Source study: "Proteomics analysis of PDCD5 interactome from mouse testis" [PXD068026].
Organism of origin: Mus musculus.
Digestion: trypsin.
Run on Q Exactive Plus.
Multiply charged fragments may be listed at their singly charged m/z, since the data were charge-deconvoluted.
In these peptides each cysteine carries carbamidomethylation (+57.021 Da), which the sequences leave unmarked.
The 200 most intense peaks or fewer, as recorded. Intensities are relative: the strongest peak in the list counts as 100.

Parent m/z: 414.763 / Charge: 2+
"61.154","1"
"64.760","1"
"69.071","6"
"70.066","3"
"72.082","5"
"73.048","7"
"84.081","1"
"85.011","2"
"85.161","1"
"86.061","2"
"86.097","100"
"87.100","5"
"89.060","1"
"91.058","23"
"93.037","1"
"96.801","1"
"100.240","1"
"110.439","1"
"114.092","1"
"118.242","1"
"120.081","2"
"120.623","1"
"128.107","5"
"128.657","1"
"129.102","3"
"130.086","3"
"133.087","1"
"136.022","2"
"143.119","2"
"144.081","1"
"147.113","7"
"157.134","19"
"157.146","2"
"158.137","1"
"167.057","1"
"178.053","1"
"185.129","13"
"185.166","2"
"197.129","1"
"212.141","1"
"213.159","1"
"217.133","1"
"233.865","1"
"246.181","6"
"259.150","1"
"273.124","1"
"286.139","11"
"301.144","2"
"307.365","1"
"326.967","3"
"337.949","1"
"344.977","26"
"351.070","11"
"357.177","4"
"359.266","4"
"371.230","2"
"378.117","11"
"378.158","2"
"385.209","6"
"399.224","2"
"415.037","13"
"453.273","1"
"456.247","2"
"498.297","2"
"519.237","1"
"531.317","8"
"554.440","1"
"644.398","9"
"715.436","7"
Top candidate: IAIGDLVK
Confidence: 99%
Close rivals: none
Monoisotopic mass: 827.5117 Da
Specificity: one end was not made by the enzyme
Marked peaks: 147.113 = y1 | 246.181 = y2 | 359.266 = y3 | 531.317 = y5 | 644.398 = y6 | 715.436 = y7 | 185.129 = b2 | 129.102 = y1-18 | 130.086 = y1-17 | 157.134 = a2 | 185.166 = int. LV-28 | 213.159 = int. LV | 286.139 = int. IGD | 357.177 = int. AIGD | 385.209 = int. GDLV | 399.224 = int. IGDL | 72.082 = Imm-V | 84.081 = Imm-K-17 | 86.097 = Imm-L/I | 87.100 = Imm-L/I M+1 | 158.137 = a2 M+1